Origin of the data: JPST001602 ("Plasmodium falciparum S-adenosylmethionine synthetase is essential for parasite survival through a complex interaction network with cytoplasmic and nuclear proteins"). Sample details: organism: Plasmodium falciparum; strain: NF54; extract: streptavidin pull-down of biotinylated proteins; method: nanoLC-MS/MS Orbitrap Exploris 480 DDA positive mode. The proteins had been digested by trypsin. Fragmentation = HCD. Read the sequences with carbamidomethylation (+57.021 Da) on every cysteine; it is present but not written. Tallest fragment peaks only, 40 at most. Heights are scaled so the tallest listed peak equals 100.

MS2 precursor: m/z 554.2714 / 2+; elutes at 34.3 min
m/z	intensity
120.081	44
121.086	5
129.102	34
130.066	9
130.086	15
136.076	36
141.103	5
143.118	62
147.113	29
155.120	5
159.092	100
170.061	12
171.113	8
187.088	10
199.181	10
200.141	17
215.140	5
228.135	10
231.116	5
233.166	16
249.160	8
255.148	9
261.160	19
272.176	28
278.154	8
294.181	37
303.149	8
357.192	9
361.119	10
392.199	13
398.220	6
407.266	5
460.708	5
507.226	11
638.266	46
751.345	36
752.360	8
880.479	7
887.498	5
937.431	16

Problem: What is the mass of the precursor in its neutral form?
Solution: It is 1106.528 Da, since (m/z − 1.00728) × 2 gives that value.

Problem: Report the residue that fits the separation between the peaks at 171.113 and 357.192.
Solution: Observed difference: 186.079. Matching residue: tryptophan (W). Residue mass: 186.079.

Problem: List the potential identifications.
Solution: GIWIMDNMK (99%)

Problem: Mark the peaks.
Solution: y1-H2O 129.102, y1-NH3 130.086, a2 143.118, y1 147.113, immonium W 159.092, b2 171.113, y2 278.154, b3 357.192, internal-MDN 361.119, y3 392.199, y7-NH3²⁺ 460.708, y4 507.226, y5 638.266, y6 751.345, y7 937.431

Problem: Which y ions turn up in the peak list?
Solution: y1, y2, y3, y4, y5, y6 and y7.

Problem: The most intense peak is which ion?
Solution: Peak m/z 159.092 -> immonium W: the immonium ion of tryptophan.

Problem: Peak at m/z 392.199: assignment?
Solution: m/z 392.199 is y3: the last 3 residues (NMK), charge 1+.